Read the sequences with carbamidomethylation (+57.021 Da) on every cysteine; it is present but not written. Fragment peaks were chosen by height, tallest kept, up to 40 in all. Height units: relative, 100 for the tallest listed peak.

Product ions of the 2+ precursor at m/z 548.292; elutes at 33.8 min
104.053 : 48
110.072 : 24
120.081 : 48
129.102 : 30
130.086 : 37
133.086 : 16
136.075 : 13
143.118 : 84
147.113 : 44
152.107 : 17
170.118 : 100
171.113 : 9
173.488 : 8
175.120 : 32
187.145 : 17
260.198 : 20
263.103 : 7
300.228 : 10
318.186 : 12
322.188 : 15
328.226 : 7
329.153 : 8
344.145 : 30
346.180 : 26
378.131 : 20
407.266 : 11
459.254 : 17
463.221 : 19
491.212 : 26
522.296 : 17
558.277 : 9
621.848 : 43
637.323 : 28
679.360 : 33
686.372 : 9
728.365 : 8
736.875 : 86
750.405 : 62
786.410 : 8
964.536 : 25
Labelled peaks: y6 750.405, imm. F 120.081, imm. M 104.053, y1 147.113, y1-NH3 130.086, internal LDD 344.145, y1-H2O 129.102, y5 637.323, b2 346.180, internal LDDF 491.212, y7 964.536, y2 260.198, internal DDF 378.131, y4 522.296, a2 318.186, y3 407.266, internal K[hydroxyisobutyryl]LDD 558.277, b2-NH3 329.153
Call: MK[hydroxyisobutyryl]LDDFIK, strong, 90%
Modifications: hydroxyisobutyrylation on K2
Molecular formula: C50H82N10O15S
Calculated monoisotopic mass: 1094.5682 Da
Explained intensity: 46%
Cleavages seen: 7 of 7
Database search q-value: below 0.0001
Species: Mus musculus
Measured neutral mass: 1094.569 Da
Stretches of unproven order: none

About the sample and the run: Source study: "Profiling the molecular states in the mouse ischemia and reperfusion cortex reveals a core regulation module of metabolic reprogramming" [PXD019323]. The biological material was derived from Mus musculus. The protein sample was treated with trypsin for digestion. The spectra come from Q Exactive Plus, and fragmentation was by HCD.